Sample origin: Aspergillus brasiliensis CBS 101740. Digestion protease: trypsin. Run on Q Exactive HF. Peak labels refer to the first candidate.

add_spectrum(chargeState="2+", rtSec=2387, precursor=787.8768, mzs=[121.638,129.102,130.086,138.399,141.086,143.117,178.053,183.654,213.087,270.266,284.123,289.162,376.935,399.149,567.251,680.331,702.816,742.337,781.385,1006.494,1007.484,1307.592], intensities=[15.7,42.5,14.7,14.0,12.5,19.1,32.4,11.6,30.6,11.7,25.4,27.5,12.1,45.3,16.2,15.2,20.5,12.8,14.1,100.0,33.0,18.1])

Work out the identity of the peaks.
143.117 (a2) | 213.087 (PD internal) | 284.123 (APD internal) | 289.162 (y2) | 399.149 (PDAD internal) | 567.251 (y4) | 680.331 (y5) | 702.816 (y12++) | 781.385 (y6) | 1006.494 (y8) | 1307.592 (y11)

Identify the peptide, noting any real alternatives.
VAPDADPQTLYDNR (99%)

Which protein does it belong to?
asparagine--tRNA ligase (ASPBRDRAFT_37760, A0A1L9UV53), residues 242 to 255.

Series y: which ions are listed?
y2, y4, y5, y6, y8, y11 and y12.

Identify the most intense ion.
The ion observed at m/z 1006.494 is y8. It represents the last 8 residues (PQTLYDNR), charge 1+.

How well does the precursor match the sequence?
Calc. m/z 787.8759, error +1.1 ppm.